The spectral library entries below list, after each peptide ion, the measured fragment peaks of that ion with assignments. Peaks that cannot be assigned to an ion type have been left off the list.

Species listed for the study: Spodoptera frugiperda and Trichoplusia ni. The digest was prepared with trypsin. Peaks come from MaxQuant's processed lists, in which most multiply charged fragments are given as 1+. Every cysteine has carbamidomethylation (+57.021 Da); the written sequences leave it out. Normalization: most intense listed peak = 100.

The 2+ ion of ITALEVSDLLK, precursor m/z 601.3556
1) 987.573,100 "y9"
2) 803.452,62 "y7"
3) 916.537,53 "y8"
4) 1088.622,49 "y10"
5) 674.409,35 "y6"
6) 187.144,35 "a2"
7) 268.166,33 "b3-H2O"
8) 197.129,26 "b2-H2O"
9) 215.139,22 "b2"
10) 575.341,21 "y5"
11) 286.176,12 "b3"
12) 785.442,9 "y7-H2O"
13) 415.219,8 "internal-TALE"
14) 373.281,8 "y3"
15) 157.134,7 "internal-AL-CO"
16) 173.092,6 "internal-TA"
17) 488.309,6 "y4"
18) 260.197,6 "y2"
19) 314.171,5 "internal-ALE"
20) 316.150,5 "internal-EVS"
21) 185.129,5 "internal-AL"
22) 145.097,4 "internal-TA-CO"
23) 147.113,4 "y1"
24) 243.134,4 "internal-LE"
25) 1070.606,4 "y10-H2O"
26) 371.266,4 "a4"
27) 829.430,4 "b8"
28) 431.178,3 "internal-EVSD"
29) 528.301,3 "b5"
30) 429.236,2 "internal-LEVS"
31) 413.240,2 "internal-ALEV"
32) 342.203,2 "internal-LEV"
33) 969.568,2 "y9-H2O"
34) 811.417,2 "b8-H2O"
35) 302.135,2 "internal-VSD"
36) 399.260,2 "b4"
37) 129.102,1 "y1-H2O"
38) 510.293,1 "b5-H2O"
39) 130.087,1 "y1-NH3"
Est. probability: 99%

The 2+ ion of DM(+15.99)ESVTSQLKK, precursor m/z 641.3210
1) 890.534,100 "y8"
2) 1019.591,89 "y9"
3) 704.429,89 "y6"
4) 803.500,63 "y7"
5) 263.070,63 "b2"
6) 275.209,24 "y2"
7) 392.112,19 "b3"
8) 147.113,17 "y1"
9) 129.102,16 "y1-H2O"
10) 199.071,16 "b2-CH4SO"
Est. probability: 99%

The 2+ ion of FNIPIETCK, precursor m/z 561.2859
1) 747.373,100 "y6"
2) 262.119,75 "b2"
3) 120.081,26 "F immonium"
4) 860.459,14 "y7"
5) 408.194,9 "y3"
6) 374.189,9 "y6²⁺"
7) 245.093,8 "b2-NH3"
8) 537.234,8 "y4"
9) 650.320,7 "y5"
10) 234.125,7 "a2"
11) 307.145,6 "y2"
12) 147.113,6 "y1"
13) 129.102,3 "y1-H2O"
14) 340.186,3 "internal-PIE"
15) 729.358,2 "y6-H2O"
16) 601.267,2 "internal-PIETC"
17) 519.227,2 "y4-H2O"
18) 974.500,2 "y8"
19) 375.203,2 "b3"
20) 441.238,2 "internal-PIET"
21) 130.086,2 "y1-NH3"
Est. probability: 99%

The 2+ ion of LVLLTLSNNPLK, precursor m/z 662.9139
1) 886.500,100 "y8"
2) 999.586,69 "y9"
3) 213.160,66 "b2"
4) 185.165,62 "a2"
5) 1112.674,42 "y10"
6) 672.363,38 "y6"
7) 326.244,32 "b3"
8) 785.448,28 "y7"
9) 357.250,19 "y3"
10) 199.180,8 "internal-LL-CO"
11) 227.175,8 "internal-LL"
12) 585.340,7 "y5"
13) 471.293,7 "y4"
14) 147.112,6 "y1"
15) 427.291,5 "internal-VLLT"
Est. probability: 99%